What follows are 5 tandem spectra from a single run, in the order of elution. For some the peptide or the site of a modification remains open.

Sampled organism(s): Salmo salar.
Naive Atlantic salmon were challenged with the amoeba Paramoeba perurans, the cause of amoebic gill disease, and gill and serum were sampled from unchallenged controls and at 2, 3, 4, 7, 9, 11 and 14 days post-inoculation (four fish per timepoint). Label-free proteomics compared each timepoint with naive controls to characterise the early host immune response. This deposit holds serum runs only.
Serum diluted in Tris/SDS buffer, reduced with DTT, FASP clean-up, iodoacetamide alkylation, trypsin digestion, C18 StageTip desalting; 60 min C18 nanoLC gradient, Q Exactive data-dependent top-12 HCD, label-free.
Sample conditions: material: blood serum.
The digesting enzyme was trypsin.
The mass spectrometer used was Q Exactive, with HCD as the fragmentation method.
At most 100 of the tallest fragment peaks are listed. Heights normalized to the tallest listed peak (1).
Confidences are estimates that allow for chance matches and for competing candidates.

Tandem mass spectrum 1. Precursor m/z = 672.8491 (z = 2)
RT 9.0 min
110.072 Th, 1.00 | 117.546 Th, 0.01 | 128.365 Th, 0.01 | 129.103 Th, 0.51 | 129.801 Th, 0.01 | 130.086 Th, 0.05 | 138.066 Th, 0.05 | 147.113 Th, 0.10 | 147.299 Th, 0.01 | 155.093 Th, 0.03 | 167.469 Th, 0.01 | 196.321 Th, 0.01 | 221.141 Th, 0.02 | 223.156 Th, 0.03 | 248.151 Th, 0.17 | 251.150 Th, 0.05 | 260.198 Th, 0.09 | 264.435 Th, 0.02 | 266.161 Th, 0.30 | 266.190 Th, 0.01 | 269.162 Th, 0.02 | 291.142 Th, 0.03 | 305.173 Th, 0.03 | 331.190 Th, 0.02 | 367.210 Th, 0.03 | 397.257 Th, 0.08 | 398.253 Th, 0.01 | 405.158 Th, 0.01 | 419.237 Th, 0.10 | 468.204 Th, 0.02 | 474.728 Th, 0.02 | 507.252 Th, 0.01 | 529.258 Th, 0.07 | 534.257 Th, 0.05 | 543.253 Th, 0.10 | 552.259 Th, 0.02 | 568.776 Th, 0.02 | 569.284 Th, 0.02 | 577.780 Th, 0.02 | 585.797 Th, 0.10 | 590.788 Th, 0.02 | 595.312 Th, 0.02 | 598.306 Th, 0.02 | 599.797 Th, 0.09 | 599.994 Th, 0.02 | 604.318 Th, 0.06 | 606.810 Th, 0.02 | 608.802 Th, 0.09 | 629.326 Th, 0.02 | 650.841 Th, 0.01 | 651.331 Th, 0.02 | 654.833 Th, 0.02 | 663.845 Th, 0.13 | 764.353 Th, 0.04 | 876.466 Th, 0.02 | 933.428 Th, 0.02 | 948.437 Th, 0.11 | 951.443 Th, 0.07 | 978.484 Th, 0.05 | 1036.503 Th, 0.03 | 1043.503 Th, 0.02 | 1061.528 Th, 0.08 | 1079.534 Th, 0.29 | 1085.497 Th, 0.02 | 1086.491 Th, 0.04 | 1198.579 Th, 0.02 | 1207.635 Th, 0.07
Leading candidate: HKTTITEDHLK with a sodium ion in place of a proton (+21.982 Da) (unlocalised), high
Assigned peaks: 110.072 is H immonium | 129.103 is y_1-H2O+ | 130.086 is y_1-NH3+ | 147.113 is y_1+ | 223.156 is internal HL-CO | 248.151 is b_2-H2O+ | 251.150 is internal HL | 260.198 is y_2+ | 266.161 is b_2+ | 367.210 is b_3+ | 397.257 is y_3+ | 474.728 is b_8++ | 534.257 is y_4+ | 543.253 is b_9++ | 590.788 is b_10-H2O++ | 595.312 is y_10-H2O++ | 599.797 is b_10++ | 604.318 is y_10++ | 663.845 is precursor-H2O++ | 764.353 is y_6+ | 948.437 is b_8+ | 978.484 is y_8+ | 1061.528 is y_9-H2O+ | 1079.534 is y_9+ | 1085.497 is b_9+ | 1198.579 is b_10+ | 1207.635 is y_10+

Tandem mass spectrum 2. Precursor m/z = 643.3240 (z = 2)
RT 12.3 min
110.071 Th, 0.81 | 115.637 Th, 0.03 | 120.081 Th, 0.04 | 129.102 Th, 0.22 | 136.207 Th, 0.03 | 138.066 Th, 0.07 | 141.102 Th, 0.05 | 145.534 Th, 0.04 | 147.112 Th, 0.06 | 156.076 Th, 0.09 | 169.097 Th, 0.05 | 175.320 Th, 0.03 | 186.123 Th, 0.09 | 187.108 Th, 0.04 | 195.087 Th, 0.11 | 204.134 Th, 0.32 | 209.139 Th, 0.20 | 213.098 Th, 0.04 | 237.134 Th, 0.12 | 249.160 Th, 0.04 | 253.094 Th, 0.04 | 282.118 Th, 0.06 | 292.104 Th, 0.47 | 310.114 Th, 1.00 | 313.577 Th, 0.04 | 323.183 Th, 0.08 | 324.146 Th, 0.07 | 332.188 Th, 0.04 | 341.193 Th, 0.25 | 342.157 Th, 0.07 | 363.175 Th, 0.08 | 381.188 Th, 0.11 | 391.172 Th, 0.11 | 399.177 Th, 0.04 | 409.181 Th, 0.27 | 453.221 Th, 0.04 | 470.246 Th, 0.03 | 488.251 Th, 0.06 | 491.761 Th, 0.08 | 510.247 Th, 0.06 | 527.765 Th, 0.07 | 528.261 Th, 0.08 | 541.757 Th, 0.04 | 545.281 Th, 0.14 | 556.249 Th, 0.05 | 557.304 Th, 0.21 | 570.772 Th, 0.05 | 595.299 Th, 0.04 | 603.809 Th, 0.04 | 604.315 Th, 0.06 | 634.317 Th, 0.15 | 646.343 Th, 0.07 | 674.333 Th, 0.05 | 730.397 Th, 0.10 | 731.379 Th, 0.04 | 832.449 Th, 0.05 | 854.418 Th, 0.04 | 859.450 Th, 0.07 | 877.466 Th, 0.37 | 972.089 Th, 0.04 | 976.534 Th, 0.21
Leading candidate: GDHVFK[Carbamidomethyl]GFHGK, moderate
Assigned peaks: 110.071 is H immonium | 120.081 is F immonium | 129.102 is y_1-H2O+ | 147.112 is y_1+ | 186.123 is y_2-H2O+ | 187.108 is y_2-NH3+ | 195.087 is internal HG | 204.134 is y_2+ | 209.139 is internal HV-CO | 237.134 is internal HV | 253.094 is internal DH | 282.118 is a_3+ | 292.104 is b_3-H2O+ | 310.114 is b_3+ | 323.183 is y_3-H2O+ | 341.193 is y_3+ | 342.157 is internal GFH | 381.188 is a_4+ | 391.172 is b_4-H2O+ | 399.177 is internal GFHG | 409.181 is b_4+ | 470.246 is y_4-H2O+ | 541.757 is b_9++ | 545.281 is y_5+ | 556.249 is b_5+ | 557.304 is y_9++ | 634.317 is precursor-H2O++ | 730.397 is y_6+ | 877.466 is y_7+ | 976.534 is y_8+

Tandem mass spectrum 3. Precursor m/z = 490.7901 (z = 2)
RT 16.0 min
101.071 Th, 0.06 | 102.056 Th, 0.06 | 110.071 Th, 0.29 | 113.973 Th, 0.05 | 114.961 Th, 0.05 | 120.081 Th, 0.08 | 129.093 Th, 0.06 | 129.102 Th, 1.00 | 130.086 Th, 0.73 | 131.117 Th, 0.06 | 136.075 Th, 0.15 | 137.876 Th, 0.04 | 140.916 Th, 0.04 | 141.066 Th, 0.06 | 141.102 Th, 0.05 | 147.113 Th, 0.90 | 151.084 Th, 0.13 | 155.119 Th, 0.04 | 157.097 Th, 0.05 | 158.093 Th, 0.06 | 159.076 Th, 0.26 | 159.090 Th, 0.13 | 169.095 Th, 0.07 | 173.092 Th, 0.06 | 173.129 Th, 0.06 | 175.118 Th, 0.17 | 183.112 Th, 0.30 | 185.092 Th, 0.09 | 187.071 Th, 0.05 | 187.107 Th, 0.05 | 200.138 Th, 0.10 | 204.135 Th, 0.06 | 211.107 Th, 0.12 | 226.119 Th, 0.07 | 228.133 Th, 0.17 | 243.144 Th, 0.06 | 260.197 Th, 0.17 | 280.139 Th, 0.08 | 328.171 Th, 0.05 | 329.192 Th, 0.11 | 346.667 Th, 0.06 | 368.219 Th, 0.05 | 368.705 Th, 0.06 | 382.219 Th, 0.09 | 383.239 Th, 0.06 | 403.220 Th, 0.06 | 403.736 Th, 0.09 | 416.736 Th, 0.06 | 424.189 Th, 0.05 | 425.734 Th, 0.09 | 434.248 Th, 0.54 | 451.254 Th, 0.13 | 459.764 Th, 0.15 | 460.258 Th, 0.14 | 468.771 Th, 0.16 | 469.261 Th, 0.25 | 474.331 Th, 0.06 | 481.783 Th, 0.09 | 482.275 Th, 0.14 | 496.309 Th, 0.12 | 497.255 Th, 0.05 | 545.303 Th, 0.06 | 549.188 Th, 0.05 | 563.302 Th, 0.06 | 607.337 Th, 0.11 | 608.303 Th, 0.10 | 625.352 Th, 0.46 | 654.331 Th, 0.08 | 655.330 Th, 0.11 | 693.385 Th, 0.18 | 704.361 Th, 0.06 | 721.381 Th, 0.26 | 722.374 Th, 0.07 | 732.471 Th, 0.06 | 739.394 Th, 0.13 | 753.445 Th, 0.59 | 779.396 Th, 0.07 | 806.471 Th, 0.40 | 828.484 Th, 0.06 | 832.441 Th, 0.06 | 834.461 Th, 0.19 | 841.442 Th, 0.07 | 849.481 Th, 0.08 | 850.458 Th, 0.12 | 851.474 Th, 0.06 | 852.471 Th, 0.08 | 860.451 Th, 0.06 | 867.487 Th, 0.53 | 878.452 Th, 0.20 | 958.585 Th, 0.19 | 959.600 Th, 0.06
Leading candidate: LNKETLLK plus a sodium ion in place of a proton (+21.982 Da), site not determined, high
Assigned peaks: 129.102 is y_1-H2O+ | 130.086 is y_1-NH3+ | 147.113 is y_1+ | 200.138 is a_2+ | 211.107 is b_2-NH3+ | 228.133 is b_2+ | 243.144 is internal NK | 260.197 is y_2+ | 368.219 is y_6-H2O++ | 425.734 is y_7-NH3++ | 434.248 is y_7++ | 474.331 is y_4+ | 481.783 is precursor-H2O++ | 482.275 is precursor-NH3++ | 607.337 is y_5-H2O+ | 608.303 is b_5+ | 625.352 is y_5+ | 693.385 is a_6+ | 704.361 is b_6-NH3+ | 721.381 is b_6+ | 753.445 is y_6+ | 806.471 is a_7+ | 834.461 is b_7+ | 849.481 is y_7-H2O+ | 850.458 is y_7-NH3+ | 867.487 is y_7+

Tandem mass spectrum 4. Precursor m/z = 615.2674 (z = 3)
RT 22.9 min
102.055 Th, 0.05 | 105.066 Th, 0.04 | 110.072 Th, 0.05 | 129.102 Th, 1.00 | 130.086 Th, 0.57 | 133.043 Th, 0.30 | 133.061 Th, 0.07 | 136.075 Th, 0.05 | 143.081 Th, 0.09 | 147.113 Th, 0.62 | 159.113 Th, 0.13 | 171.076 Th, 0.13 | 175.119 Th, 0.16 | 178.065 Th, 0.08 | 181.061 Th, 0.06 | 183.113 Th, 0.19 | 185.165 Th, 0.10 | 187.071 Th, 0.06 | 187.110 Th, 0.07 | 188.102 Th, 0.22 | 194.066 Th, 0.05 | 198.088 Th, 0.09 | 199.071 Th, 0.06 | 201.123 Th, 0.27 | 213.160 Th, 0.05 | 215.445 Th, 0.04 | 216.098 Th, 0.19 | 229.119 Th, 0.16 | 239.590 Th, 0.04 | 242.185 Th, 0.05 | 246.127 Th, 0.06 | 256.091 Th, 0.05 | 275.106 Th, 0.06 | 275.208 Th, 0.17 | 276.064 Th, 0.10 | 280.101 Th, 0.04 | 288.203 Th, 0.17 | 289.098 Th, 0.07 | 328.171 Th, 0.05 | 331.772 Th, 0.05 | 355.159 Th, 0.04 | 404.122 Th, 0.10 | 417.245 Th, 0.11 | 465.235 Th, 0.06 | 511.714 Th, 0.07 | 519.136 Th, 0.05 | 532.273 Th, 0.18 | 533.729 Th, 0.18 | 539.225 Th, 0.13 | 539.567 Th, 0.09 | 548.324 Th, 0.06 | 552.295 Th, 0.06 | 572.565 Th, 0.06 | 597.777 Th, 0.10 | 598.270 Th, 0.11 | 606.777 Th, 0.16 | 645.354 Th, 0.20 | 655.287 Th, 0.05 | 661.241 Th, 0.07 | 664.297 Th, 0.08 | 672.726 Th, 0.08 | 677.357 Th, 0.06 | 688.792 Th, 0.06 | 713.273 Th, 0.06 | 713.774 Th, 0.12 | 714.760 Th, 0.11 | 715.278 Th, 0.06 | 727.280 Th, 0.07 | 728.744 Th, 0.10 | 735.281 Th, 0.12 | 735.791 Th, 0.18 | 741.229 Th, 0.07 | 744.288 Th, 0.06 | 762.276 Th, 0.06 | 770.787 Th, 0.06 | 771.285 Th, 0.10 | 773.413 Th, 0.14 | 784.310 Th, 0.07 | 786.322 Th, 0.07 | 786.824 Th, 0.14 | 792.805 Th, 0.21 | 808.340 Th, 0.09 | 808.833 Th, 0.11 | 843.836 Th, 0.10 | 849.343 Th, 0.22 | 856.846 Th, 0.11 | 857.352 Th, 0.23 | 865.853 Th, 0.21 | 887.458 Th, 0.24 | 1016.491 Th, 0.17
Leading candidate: IDC[Carbamidomethyl]QDAPTVEEC[Carbamidomethyl]IKK plus a calcium ion in place of two protons (+37.947 Da), site not determined, high
Assigned peaks: 102.055 is E immonium | 129.102 is y_1-H2O+ | 130.086 is y_1-NH3+ | 133.043 is C(cam) immonium | 147.113 is y_1+ | 201.123 is a_2+ | 229.119 is b_2+ | 275.208 is y_2+ | 404.122 is internal DC[Carbamidomethyl]Q | 548.324 is y_4+ | 552.295 is y_9++ | 655.287 is y_11-H2O++ | 664.297 is y_11++ | 677.357 is y_5+ | 741.229 is b_6+ | 808.340 is y_13++ | 849.343 is b_14++ | 856.846 is y_14-H2O++ | 857.352 is y_14-NH3++ | 865.853 is y_14++ | 887.458 is y_7-H2O+

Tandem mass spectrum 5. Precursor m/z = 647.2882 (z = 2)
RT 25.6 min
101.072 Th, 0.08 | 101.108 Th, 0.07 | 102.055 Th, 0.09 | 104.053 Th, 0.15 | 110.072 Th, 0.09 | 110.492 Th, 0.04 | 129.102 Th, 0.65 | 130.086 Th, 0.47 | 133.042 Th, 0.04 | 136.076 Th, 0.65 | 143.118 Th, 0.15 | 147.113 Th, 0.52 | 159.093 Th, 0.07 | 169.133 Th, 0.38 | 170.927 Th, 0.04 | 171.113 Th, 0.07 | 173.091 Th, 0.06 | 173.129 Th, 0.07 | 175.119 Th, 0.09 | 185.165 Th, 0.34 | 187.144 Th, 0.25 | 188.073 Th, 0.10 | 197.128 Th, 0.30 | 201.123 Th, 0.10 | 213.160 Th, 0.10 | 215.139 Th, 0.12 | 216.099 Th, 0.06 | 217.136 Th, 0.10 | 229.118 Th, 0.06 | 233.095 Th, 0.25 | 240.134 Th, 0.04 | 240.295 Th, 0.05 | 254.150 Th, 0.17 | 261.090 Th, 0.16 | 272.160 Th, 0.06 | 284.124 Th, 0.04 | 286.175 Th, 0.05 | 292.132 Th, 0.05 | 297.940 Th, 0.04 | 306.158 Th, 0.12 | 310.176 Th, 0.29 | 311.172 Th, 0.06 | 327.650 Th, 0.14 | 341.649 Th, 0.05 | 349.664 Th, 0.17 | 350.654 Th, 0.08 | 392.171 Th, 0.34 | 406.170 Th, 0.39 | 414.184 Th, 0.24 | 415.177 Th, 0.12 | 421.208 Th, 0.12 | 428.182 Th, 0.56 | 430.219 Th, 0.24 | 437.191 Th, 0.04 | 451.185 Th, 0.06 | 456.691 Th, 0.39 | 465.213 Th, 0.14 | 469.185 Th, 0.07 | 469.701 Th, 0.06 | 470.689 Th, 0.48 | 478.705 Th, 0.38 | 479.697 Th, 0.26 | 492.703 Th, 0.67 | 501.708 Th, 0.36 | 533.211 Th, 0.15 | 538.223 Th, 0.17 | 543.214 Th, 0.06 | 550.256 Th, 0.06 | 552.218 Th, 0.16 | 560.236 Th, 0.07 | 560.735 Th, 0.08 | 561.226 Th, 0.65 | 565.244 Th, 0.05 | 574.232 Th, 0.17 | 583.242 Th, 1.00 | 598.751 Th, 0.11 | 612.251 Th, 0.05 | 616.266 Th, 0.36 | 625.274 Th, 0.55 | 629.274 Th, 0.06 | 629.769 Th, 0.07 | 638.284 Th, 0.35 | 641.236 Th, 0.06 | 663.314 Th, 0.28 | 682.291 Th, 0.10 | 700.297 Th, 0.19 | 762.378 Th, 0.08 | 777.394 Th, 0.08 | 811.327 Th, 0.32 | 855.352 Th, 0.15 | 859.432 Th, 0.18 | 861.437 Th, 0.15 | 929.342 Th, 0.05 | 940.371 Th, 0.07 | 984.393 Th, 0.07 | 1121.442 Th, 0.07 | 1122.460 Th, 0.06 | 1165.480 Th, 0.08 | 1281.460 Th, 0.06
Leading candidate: TLAAPYAEEYK with a calcium ion in place of two protons (+37.947 Da) (unlocalised), moderate
Assigned peaks: 101.108 is K immonium | 102.055 is E immonium | 129.102 is y_1-H2O+ | 130.086 is y_1-NH3+ | 136.076 is Y immonium | 147.113 is y_1+ | 187.144 is a_2+ | 197.128 is b_2-H2O+ | 215.139 is b_2+ | 286.175 is b_3+ | 310.176 is y_2+ | 421.208 is y_3-H2O+ | 469.185 is y_7++ | 638.284 is precursor-H2O++ | 855.352 is b_8+ | 984.393 is b_9+